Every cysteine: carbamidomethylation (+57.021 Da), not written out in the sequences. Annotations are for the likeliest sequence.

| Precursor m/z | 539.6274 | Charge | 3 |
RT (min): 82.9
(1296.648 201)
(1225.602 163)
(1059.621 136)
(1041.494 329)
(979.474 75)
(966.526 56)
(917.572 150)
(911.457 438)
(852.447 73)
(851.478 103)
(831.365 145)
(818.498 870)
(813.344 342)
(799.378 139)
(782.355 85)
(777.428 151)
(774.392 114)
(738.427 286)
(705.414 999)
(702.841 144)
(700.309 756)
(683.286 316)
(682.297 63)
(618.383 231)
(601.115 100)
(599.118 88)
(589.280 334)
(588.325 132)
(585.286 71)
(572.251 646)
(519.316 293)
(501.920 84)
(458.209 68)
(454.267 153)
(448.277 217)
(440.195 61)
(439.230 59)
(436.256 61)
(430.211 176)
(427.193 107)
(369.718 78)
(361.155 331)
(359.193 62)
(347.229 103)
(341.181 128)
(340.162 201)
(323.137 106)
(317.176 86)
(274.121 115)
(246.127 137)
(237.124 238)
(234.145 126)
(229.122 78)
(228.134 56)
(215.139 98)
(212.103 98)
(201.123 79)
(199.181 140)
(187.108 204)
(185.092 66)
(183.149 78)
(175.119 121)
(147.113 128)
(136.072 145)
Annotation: y1 +K (147.113); y2 +S (234.145); y3 +L (347.229); y4 +T (448.277); y5 +A (519.316); y6 +V (618.383); y7 +S (705.414); y8 +I (818.498); y9 +V (917.572); b2 +CL (274.121); b3 +S (361.155); b4 +P (458.209); b5 +N (572.251); b6 +Q (700.309); b7 +V (799.378); b4-H2O (440.195); b6-H2O (682.297); b6-NH3 (683.286); b7-NH3 (782.355); a2 (246.127); a4 (430.211); int(SP) (185.092); int(SV) (187.108); int(LS) (201.123); int(PN) (212.103); int(TL) (215.139); int(QV) (228.134); int(PNQ) (340.162); int(SVAT) (359.193); int(SPNQ) (427.193); int(PNQV) (439.230)
Likeliest peptide: CLSPNQVISVATLSK (99%)
Modifications: only the fixed ones; Molecular formula: C69H121N19O23S; Calculated mass: 1615.8603 Da; Precursor mass error: +0.0 ppm; Explained intensity: 59%; Bonds covered: 13 of 14; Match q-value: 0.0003; Protein match: Cytosol aminopeptidase domain-containing protein (g.27273, A0A1B6GLC1); Observed mass: 1615.860 Da; Termini: one end was not made by the enzyme; Residues the ladder does not order: C1-L2

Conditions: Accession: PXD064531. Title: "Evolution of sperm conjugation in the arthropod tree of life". Recorded for this sample: organism: Cuerna striata; material: spermatostyles (pooled from several males); extract: SDS-PAGE gel slice, in-gel tryptic digest; fraction: gel slice 4. The proteins were cleaved with trypsin. Instrument for these spectra: Orbitrap Fusion Lumos.